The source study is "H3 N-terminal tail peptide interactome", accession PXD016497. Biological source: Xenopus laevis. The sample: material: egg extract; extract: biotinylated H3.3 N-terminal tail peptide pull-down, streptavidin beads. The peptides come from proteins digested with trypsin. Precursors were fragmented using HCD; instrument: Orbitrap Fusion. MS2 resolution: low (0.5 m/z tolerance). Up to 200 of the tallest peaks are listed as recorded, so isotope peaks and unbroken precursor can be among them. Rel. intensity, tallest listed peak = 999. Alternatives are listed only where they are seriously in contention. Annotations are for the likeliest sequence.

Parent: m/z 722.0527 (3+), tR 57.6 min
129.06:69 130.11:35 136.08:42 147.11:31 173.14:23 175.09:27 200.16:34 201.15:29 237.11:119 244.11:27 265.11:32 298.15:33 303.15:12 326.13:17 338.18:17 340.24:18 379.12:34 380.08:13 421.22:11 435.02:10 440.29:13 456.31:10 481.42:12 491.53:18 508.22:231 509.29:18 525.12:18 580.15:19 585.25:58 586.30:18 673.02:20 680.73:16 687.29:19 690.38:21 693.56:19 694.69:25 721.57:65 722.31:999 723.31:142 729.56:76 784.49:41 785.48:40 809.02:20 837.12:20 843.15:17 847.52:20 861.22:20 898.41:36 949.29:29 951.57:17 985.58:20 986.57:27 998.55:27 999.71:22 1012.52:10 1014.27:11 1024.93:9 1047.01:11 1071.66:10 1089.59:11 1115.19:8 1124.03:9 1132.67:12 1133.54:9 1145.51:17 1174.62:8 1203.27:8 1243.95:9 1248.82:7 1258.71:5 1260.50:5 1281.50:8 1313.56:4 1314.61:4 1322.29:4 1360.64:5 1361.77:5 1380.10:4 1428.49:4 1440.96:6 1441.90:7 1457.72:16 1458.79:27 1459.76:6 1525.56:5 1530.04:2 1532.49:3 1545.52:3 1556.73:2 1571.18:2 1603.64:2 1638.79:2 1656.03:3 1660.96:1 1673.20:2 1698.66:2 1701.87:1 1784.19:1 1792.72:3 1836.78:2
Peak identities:
y1-H2O	129.06
imm(Y)	136.08
y1	147.11
a2	237.11
b2	265.11
b3	379.12
b9-H2O++	508.22
y5	585.25
y5 isotope	586.30
y13++	729.56
y14-H2O++	784.49
y7	785.48
y15++	837.12
y8	898.41
y9	985.58
y10	1132.67
y10 isotope	1133.54
y12	1360.64
y12 isotope	1361.77
y13	1457.72
Suggested sequence: TYNLSQPNNFSLSLPNKVK
Probability: 0.99
Modifications: none
Calculated mass: 2163.1324 Da
Error: +1.8 ppm
Intensity explained: 29%
Bonds covered: 11 of 18
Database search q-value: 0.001
Observed mass: 2163.136 Da
Stretches of unproven order: T1-Y2, S5-Q6, S13-L14, P15-V18